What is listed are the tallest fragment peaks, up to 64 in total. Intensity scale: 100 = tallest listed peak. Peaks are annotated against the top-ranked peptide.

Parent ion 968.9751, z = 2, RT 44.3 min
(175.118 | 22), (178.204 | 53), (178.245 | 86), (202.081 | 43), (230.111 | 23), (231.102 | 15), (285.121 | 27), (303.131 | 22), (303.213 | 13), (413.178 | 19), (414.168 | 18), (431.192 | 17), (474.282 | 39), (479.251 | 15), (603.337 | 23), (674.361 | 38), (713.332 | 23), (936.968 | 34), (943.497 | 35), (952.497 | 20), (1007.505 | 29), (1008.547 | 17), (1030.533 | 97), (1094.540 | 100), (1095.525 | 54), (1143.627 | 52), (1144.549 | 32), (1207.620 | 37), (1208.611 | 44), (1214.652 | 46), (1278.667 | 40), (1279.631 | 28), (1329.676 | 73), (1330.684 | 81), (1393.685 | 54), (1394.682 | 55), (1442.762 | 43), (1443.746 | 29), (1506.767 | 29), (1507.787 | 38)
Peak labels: {"y1+": 175.118, "b2+": 202.081, "b3-H2O+": 285.121, "b3+": 303.131, "y2+": 303.213, "b4-H2O+": 413.178, "b4-NH3+": 414.168, "b4+": 431.192, "y4+": 474.282, "y5+": 603.337, "y6+": 674.361, "y9-CH4SO+": 943.497, "y9+": 1007.505, "y10-CH4SO+": 1030.533, "y10+": 1094.540, "y11-CH4SO+": 1143.627, "y11+": 1207.620, "y12-CH4SO+": 1214.652, "y12+": 1278.667, "y13+": 1393.685, "y13+ iso1": 1394.682, "y14-CH4SO+": 1442.762, "y14+": 1506.767}
Proposed peptide: SNTQLDALSSM[Oxidation]VAEGNKR [almost certain, 99%]
Modified residues: oxidation on M11
Elemental formula: C77H133N25O31S
Theoretical neutral mass: 1935.9320 Da
Error: +1.9 ppm
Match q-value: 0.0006
Measured neutral mass: 1935.936 Da
Stretches of unproven order: S1-N2, S10-V12, G15-N16

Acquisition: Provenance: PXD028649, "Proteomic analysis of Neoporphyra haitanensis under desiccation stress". The sample originates from Pyropia haitanensis. Sample conditions: material: thalli; treatment: hydrated (control). Proteolytic enzyme: trypsin. The spectra come from Orbitrap Fusion Lumos, and fragmentation was by HCD.